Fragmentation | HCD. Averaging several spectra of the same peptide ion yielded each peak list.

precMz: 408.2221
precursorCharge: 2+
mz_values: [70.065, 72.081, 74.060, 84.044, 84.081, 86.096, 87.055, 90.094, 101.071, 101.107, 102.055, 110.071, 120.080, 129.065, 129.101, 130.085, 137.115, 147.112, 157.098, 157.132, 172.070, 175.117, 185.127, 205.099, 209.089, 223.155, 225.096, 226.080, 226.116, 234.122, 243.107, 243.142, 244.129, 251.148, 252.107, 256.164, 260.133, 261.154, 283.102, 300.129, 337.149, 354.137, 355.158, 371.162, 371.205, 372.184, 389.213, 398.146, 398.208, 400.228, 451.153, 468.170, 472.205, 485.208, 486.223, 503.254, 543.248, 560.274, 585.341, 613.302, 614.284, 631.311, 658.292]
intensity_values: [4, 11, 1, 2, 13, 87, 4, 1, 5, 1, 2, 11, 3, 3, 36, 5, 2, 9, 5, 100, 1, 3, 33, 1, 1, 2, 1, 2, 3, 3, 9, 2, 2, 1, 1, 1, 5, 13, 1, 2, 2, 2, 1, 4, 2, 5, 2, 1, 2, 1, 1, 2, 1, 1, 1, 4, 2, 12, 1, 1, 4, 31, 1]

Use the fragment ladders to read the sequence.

Since the precursor at m/z 408.2221 has charge 2+, its neutral mass is 814.430 Da.

y ions, from the C-terminus, starting at water plus a proton (19.018):
y1 147.112: +128.094 = K
y2 261.154: +114.042 = N
y3 389.213: +128.059 = Q
y4 503.254: +114.041 = N
y5 560.274: +57.020 = G
y6 631.311: +71.037 = A
Mass difference, last y ion to MH+: 184.13 = a gap that could be A + L/I

b ladder from the N-terminus, baseline proton = 1.007:
b2 185.127: +184.120 = a gap that could be A + L/I
b3 256.164: +71.037 = A

These steps get as far as [184.120 Da]AGNQNK, leaving the gaps open.

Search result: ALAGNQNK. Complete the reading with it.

Gap 184.120 -> AL (184.121)
The whole peptide comes to 814.430 Da, against 814.430 measured.

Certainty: 0.99
Peak labels:
Imm-Q-NH3: 84.044
Imm-K-NH3: 84.081
Imm-L/I: 86.096
Imm-N: 87.055
Imm-Q: 101.071
Imm-K: 101.107
int AG: 129.065
y1-H2O: 129.101
y1-NH3: 130.085
y1: 147.112
a2: 157.132
int GN: 172.070
b2: 185.127
int NQ: 243.107
y2-H2O: 243.142
y2-NH3: 244.129
b3: 256.164
y2: 261.154
int GNQ: 300.129
int AGNQ: 371.162
y3-H2O: 371.205
y3-NH3: 372.184
y3: 389.213
y4-NH3: 486.223
y4: 503.254
y5-NH3: 543.248
y5: 560.274
y6-NH3: 614.284
y6: 631.311